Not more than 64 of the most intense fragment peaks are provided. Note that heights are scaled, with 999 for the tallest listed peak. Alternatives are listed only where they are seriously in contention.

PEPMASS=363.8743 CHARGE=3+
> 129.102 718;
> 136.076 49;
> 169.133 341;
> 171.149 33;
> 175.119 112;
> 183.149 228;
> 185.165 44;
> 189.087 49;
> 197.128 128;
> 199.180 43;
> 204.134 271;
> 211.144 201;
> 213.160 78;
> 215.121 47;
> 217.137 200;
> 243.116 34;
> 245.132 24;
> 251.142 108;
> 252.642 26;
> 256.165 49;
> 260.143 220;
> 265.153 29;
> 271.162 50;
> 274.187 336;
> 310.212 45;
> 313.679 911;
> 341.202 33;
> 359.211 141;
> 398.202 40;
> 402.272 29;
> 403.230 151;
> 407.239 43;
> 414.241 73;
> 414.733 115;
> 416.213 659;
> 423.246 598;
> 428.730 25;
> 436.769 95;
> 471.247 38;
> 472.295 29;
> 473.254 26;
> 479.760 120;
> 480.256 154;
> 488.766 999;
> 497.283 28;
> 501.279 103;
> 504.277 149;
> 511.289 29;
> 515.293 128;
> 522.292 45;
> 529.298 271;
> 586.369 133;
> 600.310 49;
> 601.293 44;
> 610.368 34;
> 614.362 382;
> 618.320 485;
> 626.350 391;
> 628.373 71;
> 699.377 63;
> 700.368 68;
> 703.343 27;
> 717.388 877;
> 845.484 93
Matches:
1. LMKVNTEVR (almost certain, 99%)
Formula: C46H84N14O14S; Calculated monoisotopic mass: 1088.6012 Da; Error: -0.1 ppm; Matched intensity: 46%; Observed mass: 1088.601 Da; Residues the ladder does not order: none
Explained peaks: 175.119: y1+; 274.187: y2+; 403.230: y3+; 504.277: y4+; 252.642: y4++; 618.320: y5+; 717.388: y6+; 845.484: y7+; 423.246: y7++; 488.766: y8++; 245.132: b2+; 472.295: b4+; 600.310: y5-H2O+; 601.293: y5-NH3+; 699.377: y6-H2O+; 700.368: y6-NH3+; 414.241: y7-H2O++; 414.733: y7-NH3++; 479.760: y8-H2O++; 480.256: y8-NH3++; 217.137: a2+; 260.143: int MK; 359.211: int MKV; 473.254: int MKVN

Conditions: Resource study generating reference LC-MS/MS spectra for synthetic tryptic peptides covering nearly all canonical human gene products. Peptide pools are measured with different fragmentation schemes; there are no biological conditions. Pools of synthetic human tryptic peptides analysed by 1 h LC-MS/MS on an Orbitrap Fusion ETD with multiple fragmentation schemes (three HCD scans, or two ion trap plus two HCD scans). Sample conditions: run type: standard. Fragmentation technique: HCD. Source: synthetic peptides.